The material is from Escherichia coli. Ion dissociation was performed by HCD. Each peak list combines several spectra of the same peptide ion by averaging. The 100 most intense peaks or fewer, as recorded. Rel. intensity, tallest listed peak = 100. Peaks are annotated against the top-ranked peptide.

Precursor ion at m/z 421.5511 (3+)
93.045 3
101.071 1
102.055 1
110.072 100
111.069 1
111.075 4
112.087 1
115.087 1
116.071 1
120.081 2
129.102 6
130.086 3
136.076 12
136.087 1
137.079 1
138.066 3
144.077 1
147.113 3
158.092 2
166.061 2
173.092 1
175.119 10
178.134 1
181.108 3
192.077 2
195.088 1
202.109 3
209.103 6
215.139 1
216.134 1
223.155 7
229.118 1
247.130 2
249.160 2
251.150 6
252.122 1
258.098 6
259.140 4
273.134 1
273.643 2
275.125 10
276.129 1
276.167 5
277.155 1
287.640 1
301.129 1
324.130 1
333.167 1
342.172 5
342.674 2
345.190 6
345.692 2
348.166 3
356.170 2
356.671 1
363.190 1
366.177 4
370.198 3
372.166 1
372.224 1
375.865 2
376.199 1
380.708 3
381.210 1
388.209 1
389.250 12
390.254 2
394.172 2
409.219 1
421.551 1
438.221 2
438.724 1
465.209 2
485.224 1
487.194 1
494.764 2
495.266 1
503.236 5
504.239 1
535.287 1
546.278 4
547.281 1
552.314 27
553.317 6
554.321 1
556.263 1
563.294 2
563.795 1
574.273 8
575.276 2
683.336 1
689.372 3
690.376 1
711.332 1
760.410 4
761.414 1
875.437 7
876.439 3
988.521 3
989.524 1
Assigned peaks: immonium H = 110.07, immonium H M+1 = 111.08, immonium R-NH3 = 112.09, immonium Y = 136.08, immonium Y M+1 = 137.08, b(2)++ = 138.07, y(1)-NH3 = 158.09, y(1) = 175.12, int(AH-CO) = 181.11, int(AH) = 209.10, int(IT) = 215.14, int(HL-CO) = 223.16, int(LD) = 229.12, a(2) = 247.13, int(YI-CO) = 249.16, int(HL) = 251.15, b(4)++ = 252.12, y(2)-NH3 = 259.14, int(HY-CO) = 273.13, b(2) = 275.13, b(2) M+1 = 276.13, y(2) = 276.17, int(YI) = 277.16, b(5)++ = 287.64, int(HY) = 301.13, int(DAH) = 324.13, y(5)++ = 345.19, y(5)++ M+1 = 345.69, b(6)++ = 356.17, b(6)++ M+1 = 356.67, int(HLD) = 366.18, b(3)-H2O = 370.20, int(AHY) = 372.17, y(3)-NH3 = 372.22, y(9)+++ = 375.87, y(9)+++ M+1 = 376.20, y(6)++ = 380.71, y(6)++ M+1 = 381.21, b(3) = 388.21, y(3) = 389.25, y(3) M+1 = 390.25, precursor+++ = 421.55, y(7)++ = 438.22, y(7)++ M+1 = 438.72, b(4)-H2O = 485.22, int(DAHY) = 487.19, y(8)++ = 494.76, y(8)++ M+1 = 495.27, b(4) = 503.24, b(4) M+1 = 504.24, y(4)-NH3 = 535.29, a(5) = 546.28, a(5) M+1 = 547.28, y(4) = 552.31, y(4) M+1 = 553.32, y(4) M+2 = 554.32, b(5)-H2O = 556.26, y(9)++ = 563.29, y(9)++ M+1 = 563.80, b(5) = 574.27, b(5) M+1 = 575.28, a(6) = 683.34, y(5) = 689.37, y(5) M+1 = 690.38, b(6) = 711.33, y(6) = 760.41, y(6) M+1 = 761.41, y(7) = 875.44, y(7) M+1 = 876.44, y(8) = 988.52, y(8) M+1 = 989.52
Peptide call: HHLDAHYITR
Confidence in the match: secure
Explained intensity: 85% | Bond coverage: 9 of 9 | Source protein: Bifunctional chorismate mutase/prephenate dehydratase (pheA, P0A9J8) | Taxon: Escherichia coli